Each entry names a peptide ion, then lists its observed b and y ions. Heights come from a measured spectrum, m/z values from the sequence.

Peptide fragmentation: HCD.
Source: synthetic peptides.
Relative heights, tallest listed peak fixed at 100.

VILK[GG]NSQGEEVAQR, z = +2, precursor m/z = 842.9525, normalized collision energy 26
175.1190	12	y1
213.1598	22	b2
303.1775	13	y2
326.2438	6	b3
374.2146	31	y3
473.2831	14	y4
568.3817	22	b4
602.3256	13	y5
680.3342	55	y11^2
682.4246	10	b5
731.3682	5	y6
736.8762	100	y12^2
769.4567	8	b6
788.3897	40	y7
793.4183	12	y13^2
897.5153	10	b7
916.4483	17	y8
954.5367	3	b8
1003.4803	39	y9
1083.5793	5	b9
1117.5232	78	y10
1212.6219	5	b10
1311.6903	10	b11
1359.6611	16	y11
1382.7274	4	b12
1472.7452	10	y12
1510.7860	4	b13

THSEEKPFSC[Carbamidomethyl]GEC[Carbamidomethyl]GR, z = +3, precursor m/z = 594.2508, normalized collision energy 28
239.1139	48	b2
326.1459	4	b3
369.6365	2	y6^2
392.1711	3	y3
405.1931	1	b7^2
455.1885	2	b4
478.7273	3	b8^2
521.2137	1	y4
522.2433	2	b9^2
535.2131	12	y9^2
578.2351	8	y5
584.2311	4	b5
599.2606	8	y10^2
602.2586	2	b10^2
663.7819	8	y11^2
695.2906	2	b12^2
712.3260	3	b6
728.3032	8	y12^2
738.2657	6	y6
771.8192	100	y13^2
825.2978	12	y7
972.3662	4	y8
1069.4189	21	y9

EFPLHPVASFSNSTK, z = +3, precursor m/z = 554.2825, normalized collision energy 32
147.1128	7	y1
248.1605	9	y2
268.6374	2	y5^2
277.1183	9	b2
335.1925	11	y3
342.1716	6	y6^2
385.6876	2	y7^2
449.2354	12	y4
519.2667	17	y10^2
536.2675	65	y5
587.7962	32	y11^2
644.3383	2	y12^2
683.3359	41	y6
692.8646	40	y13^2
766.3988	2	y14^2
770.3679	33	y7
841.4050	38	y8
940.4734	9	y9
1037.5262	100	y10
1174.5851	3	y11

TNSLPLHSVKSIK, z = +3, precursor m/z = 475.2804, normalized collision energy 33
147.1128	17	y1
216.0979	20	b2
260.1969	3	y2
303.1299	5	b3
347.2289	8	y3
399.7452	34	y7^2
456.2873	10	y8^2
475.2587	3	b9^2
475.3239	4	y4
504.8137	100	y9^2
561.3557	10	y10^2
574.3923	4	y5
604.8717	16	y11^2
661.4243	23	y6
661.8932	6	y12^2
798.4832	20	y7
911.5673	5	y8
1008.6201	18	y9

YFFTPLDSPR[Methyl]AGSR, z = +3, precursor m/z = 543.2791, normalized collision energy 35
175.1190	6	y1
311.1390	25	b2
319.1725	3	y3
329.1932	4	y6^2
372.7092	82	y7^2
390.2096	5	y4
430.2227	7	y8^2
486.7647	9	y9^2
535.2911	100	y10^2
585.8149	35	y11^2
659.3491	88	y12^2
732.8834	16	y13^2
744.4111	3	y7
859.4380	1	y8
1069.5748	2	y10

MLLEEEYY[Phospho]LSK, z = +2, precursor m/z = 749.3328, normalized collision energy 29
147.1128	11	y1
234.1448	10	y2
245.1318	98	b2
347.2289	9	y3
358.2159	20	b3
487.2585	4	b4
590.2585	19	y4
616.3011	2	b5
627.2705	24	y9^2
683.8126	3	y10^2
753.3219	29	y5
882.3645	18	y6
1011.4070	61	y7
1140.4497	66	y8
1253.5337	100	y9
1366.6178	13	y10

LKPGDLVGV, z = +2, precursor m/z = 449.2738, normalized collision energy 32
118.0863	46	y1
175.1077	100	y2
242.1863	35	b2
274.1761	6	y3
387.2602	2	y4
511.2875	21	b5
624.3715	20	b6
656.3614	43	y7
723.4399	12	b7
780.4614	8	b8
784.4564	11	y8

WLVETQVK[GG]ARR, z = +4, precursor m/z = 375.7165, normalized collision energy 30
175.1190	22	y1
201.6322	3	y3^2
300.1707	34	b2
322.7012	30	y4^2
372.2354	100	y5^2
399.2391	24	b3
402.2572	2	y3
436.2647	42	y6^2
486.7885	26	y7^2
528.2817	3	b4
551.3098	28	y8^2
600.8440	9	y9^2
644.3951	2	y4

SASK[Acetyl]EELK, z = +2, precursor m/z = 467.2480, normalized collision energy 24
147.1128	18	y1
159.0764	48	b2
246.1084	5	b3
260.1969	12	y2
388.2134	52	y6^2
389.2395	7	y3
423.7320	17	y7^2
518.2820	19	y4
545.2566	1	b5
674.2991	3	b6
688.3876	17	y5
775.4196	100	y6
787.3832	3	b7
846.4567	4	y7

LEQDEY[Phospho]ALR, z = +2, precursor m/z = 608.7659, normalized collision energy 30
175.1190	39	y1
243.1339	41	b2
288.2030	17	y2
359.2401	28	y3
366.1598	7	y5^2
371.1925	7	b3
423.6733	6	y6^2
487.7026	13	y7^2
602.2698	38	y4
731.3124	39	y5
846.3394	100	y6
974.3979	16	y7
1103.4406	12	y8

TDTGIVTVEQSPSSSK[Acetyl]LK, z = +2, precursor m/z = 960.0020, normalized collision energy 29
147.1128	4	y1
217.0819	9	b2
260.1969	4	y2
318.1296	3	b3
375.1510	37	b4
430.3024	9	y3
488.2351	46	b5
517.3344	4	y4
587.3035	19	b6
604.3665	9	y5
666.8539	3	y12^2
688.3512	10	b7
691.3985	3	y6
788.4512	73	y7
875.4833	60	y8
916.4622	4	b9
1003.5419	25	y9
1132.5845	100	y10
1231.6528	52	y11
1332.7006	94	y12
1431.7689	57	y13

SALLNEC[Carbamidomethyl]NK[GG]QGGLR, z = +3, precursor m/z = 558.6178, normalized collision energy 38
159.0764	51	b2
175.1190	33	y1
272.1605	33	b3
288.2030	5	y2
345.2245	17	y3
386.7249	3	y6^2
402.2459	100	y4
443.7463	2	y7^2
523.7617	8	y8^2
530.3045	79	y5
588.2829	7	y9^2
636.8037	3	b10^2
693.8251	2	b12^2
701.8464	2	y11^2
772.4424	24	y6
886.4854	23	y7
1046.5160	26	y8
1175.5586	12	y9
1272.6001	3	b10
1289.6016	8	y10

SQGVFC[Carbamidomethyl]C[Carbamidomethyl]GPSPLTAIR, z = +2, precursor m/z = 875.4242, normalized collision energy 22
175.1190	48	y1
216.0979	37	b2
273.1194	41	b3
288.2030	26	y2
359.2401	34	y3
372.1878	82	b4
460.2878	40	y4
519.2562	33	b5
536.2844	6	y10^2
573.3719	1	y5
616.2997	15	y11^2
670.4246	63	y6
679.2868	23	b6
689.8339	43	y12^2
739.3682	13	y13^2
757.4567	4	y7
767.8789	95	y14^2
831.9081	8	y15^2
839.3174	25	b7
854.5094	63	y8
896.3389	21	b8
911.5309	84	y9
993.3917	2	b9
1071.5615	66	y10
1080.4237	21	b10
1231.5922	72	y11
1290.5605	15	b12
1378.6606	100	y12
1391.6083	9	b13
1462.6454	7	b14
1477.7290	5	y13
1534.7505	18	y14
1575.7294	17	b15